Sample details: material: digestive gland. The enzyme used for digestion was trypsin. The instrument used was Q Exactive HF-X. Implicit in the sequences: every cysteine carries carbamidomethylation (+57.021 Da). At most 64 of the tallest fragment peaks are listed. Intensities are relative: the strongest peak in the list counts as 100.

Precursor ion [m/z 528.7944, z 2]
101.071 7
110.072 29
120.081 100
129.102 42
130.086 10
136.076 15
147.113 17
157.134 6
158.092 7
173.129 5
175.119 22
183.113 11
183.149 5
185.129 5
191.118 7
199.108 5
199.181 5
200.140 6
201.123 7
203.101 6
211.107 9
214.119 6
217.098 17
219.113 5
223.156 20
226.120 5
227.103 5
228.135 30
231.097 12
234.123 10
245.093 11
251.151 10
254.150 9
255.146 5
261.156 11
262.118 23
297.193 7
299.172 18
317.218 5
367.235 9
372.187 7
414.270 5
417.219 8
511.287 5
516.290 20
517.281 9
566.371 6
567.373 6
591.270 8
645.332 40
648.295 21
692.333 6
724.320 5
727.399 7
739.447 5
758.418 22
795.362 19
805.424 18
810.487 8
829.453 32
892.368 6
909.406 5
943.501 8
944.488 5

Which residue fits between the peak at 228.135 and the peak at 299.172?
The observed gap, 71.037, agrees with the residue mass of alanine (A), 71.037.

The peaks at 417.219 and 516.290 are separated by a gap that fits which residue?
The gap amounts to 99.071; the matching residue is valine (V) at residue mass 99.068.

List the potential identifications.
* LNALEVQNR - near certain

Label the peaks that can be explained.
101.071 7 [immonium Q]
110.072 29 [unknown]
120.081 100 [unknown]
129.102 42 [unknown]
130.086 10 [unknown]
136.076 15 [unknown]
147.113 17 [unknown]
157.134 6 [unknown]
158.092 7 [y1-NH3]
173.129 5 [unknown]
175.119 22 [y1]
183.113 11 [unknown]
183.149 5 [unknown]
185.129 5 [unknown]
191.118 7 [unknown]
199.108 5 [unknown]
199.181 5 [unknown]
200.140 6 [a2]
201.123 7 [unknown]
203.101 6 [unknown]
211.107 9 [b2-NH3]
214.119 6 [unknown]
217.098 17 [unknown]
219.113 5 [unknown]
223.156 20 [unknown]
226.120 5 [unknown]
227.103 5 [unknown]
228.135 30 [b2]
231.097 12 [unknown]
234.123 10 [unknown]
245.093 11 [unknown]
251.151 10 [unknown]
254.150 9 [unknown]
255.146 5 [unknown]
261.156 11 [unknown]
262.118 23 [unknown]
297.193 7 [unknown]
299.172 18 [b3]
317.218 5 [unknown]
367.235 9 [unknown]
372.187 7 [unknown]
414.270 5 [unknown]
417.219 8 [y3]
511.287 5 [unknown]
516.290 20 [y4]
517.281 9 [unknown]
566.371 6 [unknown]
567.373 6 [unknown]
591.270 8 [unknown]
645.332 40 [y5]
648.295 21 [unknown]
692.333 6 [unknown]
724.320 5 [unknown]
727.399 7 [unknown]
739.447 5 [unknown]
758.418 22 [y6]
795.362 19 [unknown]
805.424 18 [unknown]
810.487 8 [unknown]
829.453 32 [y7]
892.368 6 [unknown]
909.406 5 [unknown]
943.501 8 [y8]
944.488 5 [unknown]

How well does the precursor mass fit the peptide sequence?
Using the theoretical m/z of 528.7935, one obtains an error of +1.8 ppm.

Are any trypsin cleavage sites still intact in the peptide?
It has none.

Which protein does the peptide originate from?
ATP synthase subunit beta (DPMN_063231, A0A9D4HJY7, Dreissena polymorpha), residues 78 to 86.

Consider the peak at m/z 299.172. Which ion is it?
The peak at m/z 299.172 comes from b3, that is, the first 3 residues (LNA), charge 1+.